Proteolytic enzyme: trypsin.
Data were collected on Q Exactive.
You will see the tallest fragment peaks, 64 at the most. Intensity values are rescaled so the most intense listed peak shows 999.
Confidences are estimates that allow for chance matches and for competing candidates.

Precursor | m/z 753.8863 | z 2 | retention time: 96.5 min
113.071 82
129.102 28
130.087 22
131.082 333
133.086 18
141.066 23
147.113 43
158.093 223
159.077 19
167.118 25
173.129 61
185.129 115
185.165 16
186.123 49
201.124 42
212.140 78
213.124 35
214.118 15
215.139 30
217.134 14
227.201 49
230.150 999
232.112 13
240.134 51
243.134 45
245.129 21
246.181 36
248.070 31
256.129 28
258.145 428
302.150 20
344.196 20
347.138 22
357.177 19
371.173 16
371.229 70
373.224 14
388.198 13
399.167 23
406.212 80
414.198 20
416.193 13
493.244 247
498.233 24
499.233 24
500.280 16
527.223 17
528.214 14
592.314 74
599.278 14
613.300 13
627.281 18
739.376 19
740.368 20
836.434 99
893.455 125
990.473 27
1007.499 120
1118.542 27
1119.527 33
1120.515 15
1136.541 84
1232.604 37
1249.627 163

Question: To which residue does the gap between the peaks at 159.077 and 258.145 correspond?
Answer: Delta = 99.068; match: valine (V) (residue mass 99.068).

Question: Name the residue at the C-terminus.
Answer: Lysine, symbol K.

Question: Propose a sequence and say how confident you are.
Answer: [Carbamidomethyl]-TVLENGPFVSC[Carbamidomethyl]VK
Conf.: 85%

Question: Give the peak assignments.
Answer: [(129.102, "y1-H2O"), (130.087, "y1-NH3"), (131.082, "a1"), (147.113, "y1"), (159.077, "b1"), (215.139, "int(LE-CO)"), (217.134, "int(PF-CO)"), (230.150, "a2"), (240.134, "b2-H2O"), (243.134, "int(LE)"), (245.129, "int(PF)"), (246.181, "y2"), (248.070, "int(SC[Carbamidomethyl])"), (258.145, "b2"), (302.150, "int(GPF)"), (344.196, "int(PFV)"), (347.138, "int(VSC[Carbamidomethyl])"), (357.177, "int(LEN)"), (371.229, "b3"), (406.212, "y3"), (414.198, "int(LENG)"), (416.193, "int(NGPF)"), (493.244, "y4"), (592.314, "y5"), (739.376, "y6"), (836.434, "y7"), (893.455, "y8"), (990.473, "y9-NH3"), (1007.499, "y9"), (1136.541, "y10"), (1232.604, "y11-NH3"), (1249.627, "y11")]

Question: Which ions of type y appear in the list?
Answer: y1, y2, y3, y4, y5, y6, y7, y8, y9, y10 and y11.